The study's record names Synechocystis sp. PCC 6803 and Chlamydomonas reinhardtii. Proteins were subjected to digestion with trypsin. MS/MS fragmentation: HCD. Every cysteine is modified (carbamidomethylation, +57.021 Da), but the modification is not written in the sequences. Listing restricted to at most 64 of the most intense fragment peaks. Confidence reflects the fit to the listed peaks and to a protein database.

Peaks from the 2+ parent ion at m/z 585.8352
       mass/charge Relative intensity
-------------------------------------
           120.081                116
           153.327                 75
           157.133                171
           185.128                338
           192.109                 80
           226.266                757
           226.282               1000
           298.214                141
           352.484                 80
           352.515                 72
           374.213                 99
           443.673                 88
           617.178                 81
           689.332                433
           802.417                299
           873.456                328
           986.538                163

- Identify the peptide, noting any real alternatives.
  ALLALWEAQR
How sure: confident

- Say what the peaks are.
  {"374.213": "y3", "689.332": "y5", "802.417": "y6", "873.456": "y7", "986.538": "y8", "185.128": "b2", "298.214": "b3", "157.133": "a2"}

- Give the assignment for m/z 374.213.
  m/z 374.213 is assigned as y3, that is, the last 3 residues (AQR), charge 1+.

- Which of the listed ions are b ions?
  b2 and b3.

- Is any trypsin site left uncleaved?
  No missed sites.

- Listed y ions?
  y3, y5, y6, y7 and y8.